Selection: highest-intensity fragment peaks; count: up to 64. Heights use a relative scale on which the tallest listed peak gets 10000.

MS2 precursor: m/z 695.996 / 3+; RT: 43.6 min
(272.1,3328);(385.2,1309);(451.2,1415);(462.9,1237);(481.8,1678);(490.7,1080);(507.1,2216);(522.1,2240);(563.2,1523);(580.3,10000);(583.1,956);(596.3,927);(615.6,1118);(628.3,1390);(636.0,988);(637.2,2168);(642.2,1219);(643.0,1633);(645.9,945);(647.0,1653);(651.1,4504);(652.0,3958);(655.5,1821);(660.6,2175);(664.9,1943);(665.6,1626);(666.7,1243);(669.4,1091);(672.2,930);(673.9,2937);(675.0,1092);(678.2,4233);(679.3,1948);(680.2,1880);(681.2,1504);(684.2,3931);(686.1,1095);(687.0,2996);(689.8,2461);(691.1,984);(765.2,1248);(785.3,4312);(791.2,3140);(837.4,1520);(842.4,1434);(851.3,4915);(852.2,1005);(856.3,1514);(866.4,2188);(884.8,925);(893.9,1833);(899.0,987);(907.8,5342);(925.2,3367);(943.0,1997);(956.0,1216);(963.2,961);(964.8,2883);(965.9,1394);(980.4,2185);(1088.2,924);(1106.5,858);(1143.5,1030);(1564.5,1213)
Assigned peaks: b13++ 907.8 | b12++ 851.3 | y11++ 651.1 | b4 785.3 | b6-H2O 925.2 | y2 272.1 | y4 522.1 | b2 507.1 | y7 866.4 | y8 980.4 | y5 637.2 | y8-H2O++ 481.8 | b5 856.3 | b12-H2O++ 842.4 | y3 385.2 | y6 765.2 | a3 or y11-H2O++ 642.2 | b11 1564.5 | y10++ 615.6 | y8++ 490.7 | y9 1143.5 | b13-H2O++ 899.0 | b7 1106.5
Proposed peptide: (tmtpro)-SDYDASYNTQDHLPR
Estimated probability: 99%
PTMs: a TMTpro tag on the N-terminus
Calculated mass: 2084.9724 Da
Backbone bonds with an ion: 11 of 14
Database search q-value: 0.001
Protein's organism: Homo sapiens
Termini: one end was not made by the enzyme
Order not fixed by the main ion series: S1-D2, Y3-D4, P14-R15

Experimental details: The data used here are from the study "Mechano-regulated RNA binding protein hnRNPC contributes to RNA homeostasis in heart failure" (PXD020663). The sample was obtained from Homo sapiens. Digest: trypsin. Instrument and fragmentation method: Orbitrap Fusion Lumos, CID. Fragment masses are of low resolution, good to about 0.5 m/z.